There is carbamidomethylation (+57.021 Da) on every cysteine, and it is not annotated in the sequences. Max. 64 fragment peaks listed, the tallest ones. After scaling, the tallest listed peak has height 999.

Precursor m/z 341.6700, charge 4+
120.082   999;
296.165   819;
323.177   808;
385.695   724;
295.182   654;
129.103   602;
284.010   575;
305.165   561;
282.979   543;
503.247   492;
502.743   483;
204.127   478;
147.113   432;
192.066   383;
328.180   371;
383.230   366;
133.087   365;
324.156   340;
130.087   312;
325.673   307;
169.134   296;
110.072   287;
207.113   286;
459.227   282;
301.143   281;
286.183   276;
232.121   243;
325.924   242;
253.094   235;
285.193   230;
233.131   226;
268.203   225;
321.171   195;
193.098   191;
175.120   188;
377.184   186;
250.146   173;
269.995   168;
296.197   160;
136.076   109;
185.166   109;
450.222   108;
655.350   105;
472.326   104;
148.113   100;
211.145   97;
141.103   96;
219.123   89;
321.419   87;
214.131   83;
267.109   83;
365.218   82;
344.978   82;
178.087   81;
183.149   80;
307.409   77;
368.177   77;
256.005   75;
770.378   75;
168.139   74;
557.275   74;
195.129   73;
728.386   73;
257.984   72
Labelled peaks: {"147.113": "y1 +K", "195.129": "y3²⁺ +NK", "655.350": "y5 +HE", "328.180": "y5²⁺", "219.123": "y5³⁺", "770.378": "y6 +D", "385.695": "y6²⁺", "459.227": "y7²⁺ +F", "502.743": "y8²⁺ +S", "129.103": "y1-H2O", "130.087": "y1-NH3", "377.184": "y6-NH3²⁺", "450.222": "y7-H2O²⁺", "296.197": "b3-CH4SO", "383.230": "b4-CH4SO", "233.131": "a2", "325.673": "p-CH4SO⁴⁺", "110.072": "imm(H)", "120.082": "imm(F)", "325.924": "p-CH4SO⁴⁺+i", "503.247": "y8²⁺+i"}
Possible sequences:
1) M(+15.99)LVSFDHENKK [very likely]
Formula: C59H94N16O19S | Precursor error: -6.8 ppm | Cleavages seen: 6 of 10 | Source protein: Glutamate--cysteine ligase catalytic subunit (GCLC, P48506) | Residues: 54-64 | Measured neutral mass: 1362.651 Da | Order not fixed by the main ion series: M1-V3, H7-E8, N9-K10

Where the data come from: This one is from Homo sapiens. Fragmented by HCD.